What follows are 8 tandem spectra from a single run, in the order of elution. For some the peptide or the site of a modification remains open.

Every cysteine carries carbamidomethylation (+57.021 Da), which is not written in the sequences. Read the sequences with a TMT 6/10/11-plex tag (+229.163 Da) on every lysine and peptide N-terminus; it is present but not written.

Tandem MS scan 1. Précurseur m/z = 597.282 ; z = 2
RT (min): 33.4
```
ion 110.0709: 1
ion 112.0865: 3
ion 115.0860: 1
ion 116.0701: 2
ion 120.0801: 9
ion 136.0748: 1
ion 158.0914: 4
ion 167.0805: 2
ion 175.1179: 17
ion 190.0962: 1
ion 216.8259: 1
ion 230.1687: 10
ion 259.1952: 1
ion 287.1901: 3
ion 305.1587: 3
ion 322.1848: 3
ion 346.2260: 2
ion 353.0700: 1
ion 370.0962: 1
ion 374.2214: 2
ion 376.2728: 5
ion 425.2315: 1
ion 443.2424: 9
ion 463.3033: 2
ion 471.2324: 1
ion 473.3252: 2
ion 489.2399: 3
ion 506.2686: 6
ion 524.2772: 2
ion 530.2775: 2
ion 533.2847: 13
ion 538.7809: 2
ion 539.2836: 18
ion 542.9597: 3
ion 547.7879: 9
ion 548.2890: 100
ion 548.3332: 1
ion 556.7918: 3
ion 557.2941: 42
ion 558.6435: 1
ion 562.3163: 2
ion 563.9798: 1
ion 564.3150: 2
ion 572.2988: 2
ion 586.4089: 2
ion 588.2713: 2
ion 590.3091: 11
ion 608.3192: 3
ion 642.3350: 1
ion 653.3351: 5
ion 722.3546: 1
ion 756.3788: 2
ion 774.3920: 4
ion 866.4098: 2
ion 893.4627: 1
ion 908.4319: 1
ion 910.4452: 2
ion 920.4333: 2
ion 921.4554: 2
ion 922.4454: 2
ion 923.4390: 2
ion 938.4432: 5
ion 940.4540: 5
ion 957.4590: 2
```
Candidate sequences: {"GSS(ph)FPSFR": 0.98}
Peaks accounted for:
112.0865	imm(R-NH3)
120.0801	imm(F)
158.0914	y1-NH3
175.1179	y1
230.1687	whole tag
259.1952	a1
287.1901	b1
305.1587	y2-NH3
322.1848	y2
346.2260	a2
374.2214	b2
443.2424	b3-H3PO4
489.2399	y4-NH3
506.2686	y4
548.2890	prec-H3PO4(2+)
588.2713	prec-H2O(2+)
590.3091	b4-H3PO4
653.3351	y5
722.3546	y6-H3PO4
774.3920	b6-H3PO4
921.4554	b7-H3PO4

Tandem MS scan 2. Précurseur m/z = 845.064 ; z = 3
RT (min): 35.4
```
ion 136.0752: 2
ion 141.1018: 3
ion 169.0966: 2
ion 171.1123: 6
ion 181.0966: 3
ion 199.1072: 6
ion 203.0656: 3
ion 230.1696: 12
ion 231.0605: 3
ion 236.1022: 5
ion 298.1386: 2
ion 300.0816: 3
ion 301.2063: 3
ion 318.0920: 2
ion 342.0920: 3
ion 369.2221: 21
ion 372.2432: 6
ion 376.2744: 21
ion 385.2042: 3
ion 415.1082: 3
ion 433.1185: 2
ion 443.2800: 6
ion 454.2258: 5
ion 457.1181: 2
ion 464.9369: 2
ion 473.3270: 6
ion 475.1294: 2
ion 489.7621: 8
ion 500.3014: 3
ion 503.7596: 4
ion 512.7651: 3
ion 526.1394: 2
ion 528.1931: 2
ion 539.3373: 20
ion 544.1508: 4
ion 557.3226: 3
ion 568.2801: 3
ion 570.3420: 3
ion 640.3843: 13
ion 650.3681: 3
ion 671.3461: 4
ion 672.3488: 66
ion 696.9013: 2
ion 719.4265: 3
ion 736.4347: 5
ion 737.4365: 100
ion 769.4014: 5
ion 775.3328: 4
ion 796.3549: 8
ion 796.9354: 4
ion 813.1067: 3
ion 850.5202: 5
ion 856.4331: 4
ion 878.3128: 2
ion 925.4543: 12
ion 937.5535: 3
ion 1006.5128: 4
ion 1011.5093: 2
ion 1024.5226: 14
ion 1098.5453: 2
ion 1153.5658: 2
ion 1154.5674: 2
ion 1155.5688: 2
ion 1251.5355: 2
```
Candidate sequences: {"AAAGGDPSS(ph)VEDDDSLPTYK": 0.98}
Peaks accounted for:
136.0752	imm(Y)
171.1123	PT-CO internal
181.0966	PT-H2O internal
199.1072	PT internal
203.0656	DS internal
230.1696	whole tag
231.0605	DD internal
300.0816	DDS-H2O internal
301.2063	b1
318.0920	DDS internal
369.2221	y4(2+)
372.2432	b2
376.2744	y1
433.1185	DDDS internal
443.2800	b3
475.1294	EDDD internal
500.3014	b4
539.3373	y2
557.3226	b5
640.3843	y3
672.3488	b6
719.4265	y4-H2O
737.4365	y4
769.4014	b7
850.5202	y5
856.4331	b8
925.4543	b9-H3PO4
937.5535	y6
1024.5226	b10-H3PO4
1153.5658	b11-H3PO4
1154.5674	b11-H3PO4 13C
1155.5688	b11-H3PO4 13C2
1251.5355	b11

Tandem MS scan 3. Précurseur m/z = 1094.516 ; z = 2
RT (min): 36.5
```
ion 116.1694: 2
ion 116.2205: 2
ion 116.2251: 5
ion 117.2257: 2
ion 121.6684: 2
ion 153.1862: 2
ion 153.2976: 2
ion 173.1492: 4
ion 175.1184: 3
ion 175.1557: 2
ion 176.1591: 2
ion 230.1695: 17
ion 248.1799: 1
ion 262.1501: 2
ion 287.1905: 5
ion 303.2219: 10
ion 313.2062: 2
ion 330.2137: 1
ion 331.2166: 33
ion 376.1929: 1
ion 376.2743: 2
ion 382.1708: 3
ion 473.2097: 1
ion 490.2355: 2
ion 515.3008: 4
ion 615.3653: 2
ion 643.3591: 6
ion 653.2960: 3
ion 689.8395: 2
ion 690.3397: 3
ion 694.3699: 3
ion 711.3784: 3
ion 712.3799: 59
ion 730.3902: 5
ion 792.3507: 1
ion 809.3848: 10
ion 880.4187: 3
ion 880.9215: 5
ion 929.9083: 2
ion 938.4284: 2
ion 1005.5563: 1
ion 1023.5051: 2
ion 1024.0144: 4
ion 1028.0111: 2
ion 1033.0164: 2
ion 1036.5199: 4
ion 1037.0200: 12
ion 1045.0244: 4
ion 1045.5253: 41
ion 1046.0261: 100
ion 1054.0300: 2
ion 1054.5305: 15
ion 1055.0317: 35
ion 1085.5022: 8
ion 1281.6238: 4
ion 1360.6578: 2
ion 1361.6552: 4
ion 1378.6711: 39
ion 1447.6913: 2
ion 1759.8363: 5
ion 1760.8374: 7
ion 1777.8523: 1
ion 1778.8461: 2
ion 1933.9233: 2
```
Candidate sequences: {"TPSQS(ph)PPVFEGVYNNSR": 0.99}
Peaks accounted for:
175.1184	y1
230.1695	whole tag
262.1501	y2
303.2219	a1
331.2166	b1
376.1929	y3
473.2097	y4-NH3
490.2355	y4
515.3008	b3
615.3653	a4
643.3591	b4
653.2960	y5
689.8395	y12(2+)
690.3397	y12(2+) 13C
712.3799	b5-H3PO4
792.3507	b5-H2O
809.3848	y7
880.4187	y16-H3PO4(2+)
880.9215	y16-H3PO4(2+) 13C
938.4284	y8
1005.5563	b8-H3PO4
1045.5253	prec-H3PO4(2+)
1046.0261	prec-H3PO4(2+) 13C
1085.5022	y9
1281.6238	y11
1360.6578	y12-H2O
1378.6711	y12
1447.6913	y13-H3PO4
1759.8363	y16-H3PO4
1760.8374	y16-H3PO4 13C

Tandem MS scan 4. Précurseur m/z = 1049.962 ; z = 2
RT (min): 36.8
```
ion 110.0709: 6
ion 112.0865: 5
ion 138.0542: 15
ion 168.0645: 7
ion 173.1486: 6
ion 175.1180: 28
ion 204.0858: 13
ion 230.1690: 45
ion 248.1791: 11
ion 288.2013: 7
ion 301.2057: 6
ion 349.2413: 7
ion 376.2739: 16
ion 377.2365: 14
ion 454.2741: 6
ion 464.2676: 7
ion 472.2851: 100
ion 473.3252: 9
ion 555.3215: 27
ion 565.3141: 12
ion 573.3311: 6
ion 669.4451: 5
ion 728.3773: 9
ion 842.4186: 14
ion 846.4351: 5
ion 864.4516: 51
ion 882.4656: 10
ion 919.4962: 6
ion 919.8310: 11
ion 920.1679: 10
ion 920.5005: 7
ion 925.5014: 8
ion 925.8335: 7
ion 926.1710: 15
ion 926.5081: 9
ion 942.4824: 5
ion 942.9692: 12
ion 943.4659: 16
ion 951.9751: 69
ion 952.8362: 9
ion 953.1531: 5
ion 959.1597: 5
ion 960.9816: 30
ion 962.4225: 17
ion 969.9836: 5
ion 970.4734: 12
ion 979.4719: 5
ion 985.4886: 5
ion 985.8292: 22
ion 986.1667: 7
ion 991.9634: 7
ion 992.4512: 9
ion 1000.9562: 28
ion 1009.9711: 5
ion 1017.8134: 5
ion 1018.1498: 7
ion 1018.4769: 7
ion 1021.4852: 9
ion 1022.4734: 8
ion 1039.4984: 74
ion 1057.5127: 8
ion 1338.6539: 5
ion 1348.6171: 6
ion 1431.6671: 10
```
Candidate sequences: {"FSTYNQS(ph)PPDT(ph)PSLR": 0.95}
Peaks accounted for:
112.0865	imm(R-NH3)
175.1180	y1
230.1690	whole tag
288.2013	y2
349.2413	a1
377.2365	b1
454.2741	y4-H2O
464.2676	b2
472.2851	y4
555.3215	y5-H3PO4
565.3141	b3
728.3773	b4
842.4186	b5
864.4516	y8-H3PO4
942.4824	a6
962.4225	y8
970.4734	b6
1000.9562	prec-H3PO4(2+)
1039.4984	b7-H3PO4
1348.6171	b10-H3PO4

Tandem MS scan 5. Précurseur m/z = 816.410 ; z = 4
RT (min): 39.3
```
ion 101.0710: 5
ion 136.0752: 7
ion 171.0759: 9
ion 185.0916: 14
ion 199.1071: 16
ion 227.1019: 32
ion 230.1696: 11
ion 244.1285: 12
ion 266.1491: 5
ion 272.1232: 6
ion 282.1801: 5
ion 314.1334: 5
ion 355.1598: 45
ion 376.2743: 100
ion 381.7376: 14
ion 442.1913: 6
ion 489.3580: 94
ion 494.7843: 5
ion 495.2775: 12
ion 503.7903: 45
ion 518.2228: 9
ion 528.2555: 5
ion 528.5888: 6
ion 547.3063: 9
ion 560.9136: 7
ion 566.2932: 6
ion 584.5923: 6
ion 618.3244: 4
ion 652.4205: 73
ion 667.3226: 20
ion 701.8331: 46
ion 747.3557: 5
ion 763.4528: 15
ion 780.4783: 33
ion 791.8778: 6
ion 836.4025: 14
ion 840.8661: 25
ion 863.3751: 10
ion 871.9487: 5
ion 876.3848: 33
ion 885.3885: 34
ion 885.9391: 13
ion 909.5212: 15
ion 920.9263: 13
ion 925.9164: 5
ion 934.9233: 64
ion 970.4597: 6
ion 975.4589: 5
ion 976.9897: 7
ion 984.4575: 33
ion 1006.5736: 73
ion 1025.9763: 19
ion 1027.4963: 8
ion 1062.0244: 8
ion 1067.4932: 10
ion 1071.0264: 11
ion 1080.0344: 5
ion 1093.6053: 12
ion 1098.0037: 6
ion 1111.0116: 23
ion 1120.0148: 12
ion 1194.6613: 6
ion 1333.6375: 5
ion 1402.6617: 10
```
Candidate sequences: {"GTETEEVRSDS(ph)PTAVVTTSPEQYIK": 0.99}
Peaks accounted for:
101.0710	imm(Q)
136.0752	imm(Y)
185.0916	SP internal
199.1071	PT internal
227.1019	PE internal
230.1696	whole tag
314.1334	SPE internal
355.1598	PEQ internal
376.2743	y1
442.1913	SPEQ internal
489.3580	y2
494.7843	y6-H2O(2+)
495.2775	y6-NH3(2+)
503.7903	y6(2+)
518.2228	PEQY internal
547.3063	y7(2+)
566.2932	b8(2+)
618.3244	b4
652.4205	y3
667.3226	b10(2+)
701.8331	b11-H3PO4(2+)
763.4528	y4-NH3
780.4783	y4
836.4025	b14-H3PO4(2+)
840.8661	b13-H2O(2+)
876.3848	b14-H2O(2+)
885.3885	b14(2+)
885.9391	b15-H3PO4(2+)
909.5212	y5
925.9164	b15-H2O(2+)
934.9233	b15(2+)
975.4589	b16-H2O(2+)
984.4575	b16(2+)
1006.5736	y6
1025.9763	b17-H2O(2+)
1080.0344	b19-H3PO4(2+)
1093.6053	y7
1120.0148	b19-H2O(2+)
1194.6613	y8
1333.6375	b10
1402.6617	b11-H3PO4

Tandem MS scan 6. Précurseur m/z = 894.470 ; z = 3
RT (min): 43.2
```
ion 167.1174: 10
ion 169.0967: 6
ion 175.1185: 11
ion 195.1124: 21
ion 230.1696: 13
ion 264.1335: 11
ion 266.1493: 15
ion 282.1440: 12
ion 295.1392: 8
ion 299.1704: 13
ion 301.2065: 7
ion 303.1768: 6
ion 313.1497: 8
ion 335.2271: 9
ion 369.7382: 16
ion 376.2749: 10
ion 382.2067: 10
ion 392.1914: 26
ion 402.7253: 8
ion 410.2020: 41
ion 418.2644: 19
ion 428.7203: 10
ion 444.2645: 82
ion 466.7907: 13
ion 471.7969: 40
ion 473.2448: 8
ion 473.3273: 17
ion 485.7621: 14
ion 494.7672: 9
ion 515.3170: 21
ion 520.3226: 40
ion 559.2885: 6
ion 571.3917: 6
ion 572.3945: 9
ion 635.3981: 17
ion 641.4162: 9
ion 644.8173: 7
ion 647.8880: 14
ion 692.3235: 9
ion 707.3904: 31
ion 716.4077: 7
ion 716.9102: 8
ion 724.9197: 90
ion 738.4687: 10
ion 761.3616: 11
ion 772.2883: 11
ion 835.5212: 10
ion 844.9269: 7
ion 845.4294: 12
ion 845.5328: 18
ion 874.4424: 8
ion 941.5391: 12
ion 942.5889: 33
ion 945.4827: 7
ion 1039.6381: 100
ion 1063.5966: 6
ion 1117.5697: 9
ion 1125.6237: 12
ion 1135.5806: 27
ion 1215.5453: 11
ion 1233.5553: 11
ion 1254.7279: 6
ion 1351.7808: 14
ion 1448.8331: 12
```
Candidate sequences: {"VDPPS(ph)PTTEPPSQPPPLPLHIR": 0.90}
Peaks accounted for:
167.1174	PP-CO internal
175.1185	y1
195.1124	PP internal
230.1696	whole tag
264.1335	PPS-H2O internal
282.1440	PPS internal
295.1392	PSQ-H2O internal
313.1497	PSQ internal
410.2020	PPSQ internal
444.2645	b2
471.7969	y8(2+)
520.3226	y9(2+)
635.3981	y5
707.3904	b5-H3PO4
716.4077	y13-NH3(2+)
716.9102	y13-NH3(2+) 13C
724.9197	y13(2+)
845.5328	y7
942.5889	y8
1039.6381	y9
1135.5806	b9-H3PO4
1215.5453	b9-H2O
1233.5553	b9
1254.7279	y11
1351.7808	y12
1448.8331	y13

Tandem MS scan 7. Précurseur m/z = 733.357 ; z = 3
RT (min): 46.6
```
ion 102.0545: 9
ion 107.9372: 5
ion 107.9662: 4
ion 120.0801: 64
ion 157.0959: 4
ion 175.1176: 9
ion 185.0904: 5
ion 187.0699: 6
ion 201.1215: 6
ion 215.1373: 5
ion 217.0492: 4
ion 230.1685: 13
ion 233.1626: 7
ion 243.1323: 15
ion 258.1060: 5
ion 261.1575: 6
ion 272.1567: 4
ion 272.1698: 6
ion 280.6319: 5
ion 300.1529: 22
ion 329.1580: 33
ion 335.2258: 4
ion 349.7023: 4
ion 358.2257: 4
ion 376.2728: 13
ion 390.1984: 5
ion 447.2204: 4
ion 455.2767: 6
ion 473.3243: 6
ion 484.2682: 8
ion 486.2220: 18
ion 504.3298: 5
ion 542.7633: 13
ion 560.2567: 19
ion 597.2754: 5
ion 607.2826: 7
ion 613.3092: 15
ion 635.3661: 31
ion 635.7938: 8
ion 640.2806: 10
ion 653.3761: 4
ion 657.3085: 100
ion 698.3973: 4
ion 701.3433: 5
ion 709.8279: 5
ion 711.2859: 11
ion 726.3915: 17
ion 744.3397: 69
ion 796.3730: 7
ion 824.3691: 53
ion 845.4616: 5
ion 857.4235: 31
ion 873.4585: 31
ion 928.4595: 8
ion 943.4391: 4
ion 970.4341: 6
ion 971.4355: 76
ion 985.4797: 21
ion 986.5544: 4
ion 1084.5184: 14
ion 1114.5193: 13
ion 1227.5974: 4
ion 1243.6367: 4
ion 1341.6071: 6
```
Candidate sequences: {"QGS(ph)ELFLEGALSPPCQR": 0.99}
Peaks accounted for:
102.0545	imm(E)
120.0801	imm(F)
157.0959	SP-CO internal
175.1176	y1
185.0904	SP internal
187.0699	EG internal
201.1215	LS internal
215.1373	EL-CO internal
230.1685	whole tag
233.1626	LF-CO internal
243.1323	EL internal
258.1060	EGA internal
261.1575	LF internal
272.1567	ALS internal
280.6319	y4(2+)
300.1529	LEG internal
329.1580	y5(2+)
358.2257	b1
390.1984	ELF internal
447.2204	FLEG internal
484.2682	b3-H3PO4
560.2567	y4
613.3092	b4-H3PO4
640.2806	y5-NH3
657.3085	y5
711.2859	b4
726.3915	b5-H3PO4
744.3397	y6
796.3730	a5
824.3691	b5
857.4235	y7
873.4585	b6-H3PO4
928.4595	y8
943.4391	a6
971.4355	b6
985.4797	y9
1084.5184	b7
1114.5193	y10
1227.5974	y11
1243.6367	b10-H3PO4
1341.6071	b10

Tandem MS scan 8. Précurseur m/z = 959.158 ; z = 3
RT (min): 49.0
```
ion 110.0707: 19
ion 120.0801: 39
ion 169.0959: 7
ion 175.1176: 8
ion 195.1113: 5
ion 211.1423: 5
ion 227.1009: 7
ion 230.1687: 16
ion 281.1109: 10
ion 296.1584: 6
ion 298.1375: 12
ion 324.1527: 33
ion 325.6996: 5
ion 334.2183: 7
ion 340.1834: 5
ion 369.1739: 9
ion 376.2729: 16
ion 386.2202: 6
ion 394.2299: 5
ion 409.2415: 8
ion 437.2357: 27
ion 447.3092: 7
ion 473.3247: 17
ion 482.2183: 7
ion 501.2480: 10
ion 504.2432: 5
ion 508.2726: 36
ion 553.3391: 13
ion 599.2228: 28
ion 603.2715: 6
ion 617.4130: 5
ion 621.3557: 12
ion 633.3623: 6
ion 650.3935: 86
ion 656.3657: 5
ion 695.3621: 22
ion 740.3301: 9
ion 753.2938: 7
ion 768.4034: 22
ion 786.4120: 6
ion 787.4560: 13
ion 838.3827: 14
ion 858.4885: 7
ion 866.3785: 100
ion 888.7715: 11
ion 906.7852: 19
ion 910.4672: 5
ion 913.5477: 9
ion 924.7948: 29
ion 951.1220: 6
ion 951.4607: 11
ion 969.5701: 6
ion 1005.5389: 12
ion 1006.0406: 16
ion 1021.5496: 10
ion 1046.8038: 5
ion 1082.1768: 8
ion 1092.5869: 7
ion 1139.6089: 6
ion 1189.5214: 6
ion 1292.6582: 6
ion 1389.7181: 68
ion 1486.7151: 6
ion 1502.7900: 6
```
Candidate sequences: {"SS(ph)DPGLPPELALPAEAYAHPPPLAR": 0.60, "S(ph)SDPGLPPELALPAEAYAHPPPLAR": 0.40}
Same sequence; the site is what is uncertain.
Peaks accounted for (top candidate):
110.0707	imm(H)
169.0959	PA internal
175.1176	y1
195.1113	PP internal
211.1423	LP internal
227.1009	PE internal
230.1687	whole tag
298.1375	PAE internal
324.1527	PPE internal
325.6996	y6(2+)
340.1834	PEL internal
369.1739	PAEA internal
386.2202	b2-H3PO4
394.2299	y7(2+)
437.2357	LPPE internal
501.2480	b3-H3PO4
508.2726	PPELA internal
553.3391	y5
599.2228	b3
603.2715	PAEAYA internal
621.3557	PPELAL internal
633.3623	y6-NH3
650.3935	y6
695.3621	y13(2+)
753.2938	b5
768.4034	b6-H3PO4
787.4560	y7
838.3827	a6
858.4885	y8
866.3785	b6
1005.5389	y19(2+)
1006.0406	y19(2+) 13C
1021.5496	y9
1092.5869	y10
1189.5214	b9
1292.6582	y12
1389.7181	y13
1486.7151	b12
1502.7900	y14

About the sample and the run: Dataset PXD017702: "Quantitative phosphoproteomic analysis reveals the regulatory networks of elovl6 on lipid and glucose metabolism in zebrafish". The analysed material came from Danio rerio. The study asks how loss of the fatty acid elongase elovl6 rewires lipid and glucose metabolism in zebrafish liver. Livers of wild-type and elovl6 knockout fish (three fish pooled per sample, three samples per genotype) were analysed by transcriptomics, TMT proteomics and TMT phosphoproteomics. These runs are high-pH fractions of one TMT-labelled, phosphopeptide-enriched pool holding both genotypes. Liver lysis in 8 M urea, trypsin digestion, TMT labelling and pooling, high-pH reverse-phase fractionation into 6 fractions, IMAC phosphopeptide enrichment; nanoLC (EASY-nLC 1000) Q Exactive Plus DDA, HCD. Recorded for this sample: material: liver; extract: IMAC phosphopeptide enrichment; tmt mix: wild type and elovl6 knockout livers. Protein digestion was performed with trypsin. Instrument used: Q Exactive Plus. Fragmentation used: HCD.